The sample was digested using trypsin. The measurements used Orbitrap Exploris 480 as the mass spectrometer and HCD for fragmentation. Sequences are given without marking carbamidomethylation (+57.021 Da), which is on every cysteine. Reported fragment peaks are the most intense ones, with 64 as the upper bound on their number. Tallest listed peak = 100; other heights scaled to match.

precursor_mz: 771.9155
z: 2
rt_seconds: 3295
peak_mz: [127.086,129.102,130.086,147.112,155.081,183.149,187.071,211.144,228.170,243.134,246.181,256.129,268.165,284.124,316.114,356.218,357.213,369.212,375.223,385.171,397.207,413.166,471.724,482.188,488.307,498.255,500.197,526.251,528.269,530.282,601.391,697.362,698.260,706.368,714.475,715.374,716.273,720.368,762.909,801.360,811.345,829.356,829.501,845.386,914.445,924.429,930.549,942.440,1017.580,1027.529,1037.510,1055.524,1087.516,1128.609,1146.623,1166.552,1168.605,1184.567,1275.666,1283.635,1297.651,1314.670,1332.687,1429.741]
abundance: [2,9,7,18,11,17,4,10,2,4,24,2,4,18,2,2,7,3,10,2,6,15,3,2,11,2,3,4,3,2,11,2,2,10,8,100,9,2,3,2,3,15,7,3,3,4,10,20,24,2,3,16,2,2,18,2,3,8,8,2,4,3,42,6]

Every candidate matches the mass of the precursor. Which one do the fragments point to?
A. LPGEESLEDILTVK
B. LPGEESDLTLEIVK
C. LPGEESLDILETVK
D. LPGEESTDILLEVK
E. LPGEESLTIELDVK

The answer is D. b and y ions with a match: 14 for A, 19 for B, 14 for C, 23 for D and 14 for E.

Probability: 99%
Assignments:
internal PG-CO	127.086
y1-H2O+	129.102
y1-NH3+	130.086
y1+	147.112
internal PG	155.081
a2+	183.149
internal GE	187.071
b2+	211.144
y2-H2O+	228.170
internal LE	243.134
y2+	246.181
b3+	268.165
internal PGE	284.124
internal GEE	316.114
internal LLE	356.218
y3-H2O+	357.213
a4+	369.212
y3+	375.223
b4+	397.207
internal PGEE	413.166
y4+	488.307
a5+	498.255
internal PGEES	500.197
b5+	526.251
y5+	601.391
y13-H2O++	706.368
y6+	714.475
y13++	715.374
parent-H2O++	762.909
a8+	801.360
b8-H2O+	811.345
b8+	829.356
y7+	829.501
a9+	914.445
b9-H2O+	924.429
y8+	930.549
b9+	942.440
y9+	1017.580
a10+	1027.529
b10-H2O+	1037.510
b10+	1055.524
y10-H2O+	1128.609
y10+	1146.623
b11+	1168.605
y11+	1275.666
b12+	1297.651
y12-H2O+	1314.670
y12+	1332.687
y13+	1429.741